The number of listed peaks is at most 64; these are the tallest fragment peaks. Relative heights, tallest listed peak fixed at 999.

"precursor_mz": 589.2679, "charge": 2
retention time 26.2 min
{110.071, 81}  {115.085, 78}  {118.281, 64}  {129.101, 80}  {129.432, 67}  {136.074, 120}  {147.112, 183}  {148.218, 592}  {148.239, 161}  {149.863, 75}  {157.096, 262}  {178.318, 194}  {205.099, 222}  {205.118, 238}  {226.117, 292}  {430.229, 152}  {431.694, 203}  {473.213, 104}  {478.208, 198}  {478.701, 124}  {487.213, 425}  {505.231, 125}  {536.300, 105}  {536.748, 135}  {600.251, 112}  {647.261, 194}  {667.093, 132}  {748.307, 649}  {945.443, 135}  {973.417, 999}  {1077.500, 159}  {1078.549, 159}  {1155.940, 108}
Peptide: TMYHNTPQVS
Confidence in the match: high
Other possibilities: n/a
Theoretical neutral mass: 1176.5234 Da
Precursor error: -1.8 ppm
Measured neutral mass: 1176.521 Da
Residues the ladder does not order: T1-M2, Y3-N5, P7-Q8
Peak assignments: 110.071 is imm(H); 136.074 is imm(Y); 205.099 is a2; 205.118 is y2; 226.117 is int PQ; 430.229 is y4; 478.208 is b8-H2O++; 478.701 is b8-NH3++; 487.213 is b8++; 536.748 is b9++; 647.261 is b5; 748.307 is b6; 945.443 is y8; 973.417 is b8

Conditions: Species in the dataset: Yarrowia lipolytica and Rhodotorula toruloides. The sample: strain: IFO0880; material: cells; method: label-free data-dependent acquisition, Orbitrap Fusion Lumos. The proteins were cleaved with trypsin. Fragmentation method: HCD.